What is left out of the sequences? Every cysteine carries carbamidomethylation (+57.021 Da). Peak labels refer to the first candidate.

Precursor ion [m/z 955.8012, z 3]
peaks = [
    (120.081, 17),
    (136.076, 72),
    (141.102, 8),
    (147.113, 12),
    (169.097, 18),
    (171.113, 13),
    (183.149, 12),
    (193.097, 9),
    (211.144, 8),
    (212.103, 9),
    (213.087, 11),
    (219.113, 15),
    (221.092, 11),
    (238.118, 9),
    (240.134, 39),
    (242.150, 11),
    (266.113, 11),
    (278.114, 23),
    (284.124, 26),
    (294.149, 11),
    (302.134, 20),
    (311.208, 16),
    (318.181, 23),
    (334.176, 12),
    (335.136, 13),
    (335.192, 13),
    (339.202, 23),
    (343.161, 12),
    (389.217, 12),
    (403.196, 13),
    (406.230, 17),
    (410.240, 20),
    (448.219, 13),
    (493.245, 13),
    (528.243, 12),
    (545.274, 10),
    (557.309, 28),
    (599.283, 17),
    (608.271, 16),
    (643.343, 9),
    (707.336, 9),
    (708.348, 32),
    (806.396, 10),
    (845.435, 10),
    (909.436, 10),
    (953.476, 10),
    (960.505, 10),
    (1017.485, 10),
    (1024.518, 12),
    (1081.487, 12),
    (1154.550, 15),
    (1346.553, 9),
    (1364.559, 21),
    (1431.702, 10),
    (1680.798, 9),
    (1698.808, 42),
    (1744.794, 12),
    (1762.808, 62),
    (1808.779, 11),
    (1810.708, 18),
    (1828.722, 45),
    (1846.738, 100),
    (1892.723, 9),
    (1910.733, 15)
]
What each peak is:
m/z 120.081: immonium F
m/z 136.076: immonium Y
m/z 147.113: y1
m/z 171.113: b2
m/z 240.134: internal PAA
m/z 242.150: internal AAV
m/z 318.181: internal VAF
m/z 334.176: b3
m/z 335.136: internal GYN
m/z 335.192: y3
m/z 339.202: internal PAAV
m/z 389.217: internal AVAF
m/z 406.230: y4
m/z 410.240: internal PAAVA
m/z 448.219: b4
m/z 528.243: b5-NH3
m/z 545.274: b5
m/z 557.309: internal PAAVAF
m/z 599.283: b6-NH3
m/z 845.435: y8-CH4SO
m/z 909.436: y8
m/z 1017.485: y10-CH4SO
m/z 1081.487: y10
m/z 1154.550: y11-CH4SO
m/z 1698.808: y16-CH4SO
m/z 1744.794: y16-H2O
m/z 1762.808: y16
First choice: IGYNPAAVAFVPISGW[+3.9949]HGDNM[+15.9949]LEASTK
Reliability: doubtful

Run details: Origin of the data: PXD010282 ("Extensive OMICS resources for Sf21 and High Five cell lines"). Organisms in this study: Spodoptera frugiperda and Trichoplusia ni. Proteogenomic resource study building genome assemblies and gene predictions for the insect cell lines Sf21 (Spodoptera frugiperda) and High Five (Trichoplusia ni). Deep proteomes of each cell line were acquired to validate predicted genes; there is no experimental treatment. Recorded for this sample: strain: Sf21; material: cells; extract: tryptic peptides, high pH reversed-phase prefractionated; method: MaxQuant Andromeda peak list, HCD FTMS. Digestion was done with trypsin. Note that fragments of known charge are reported as if singly charged.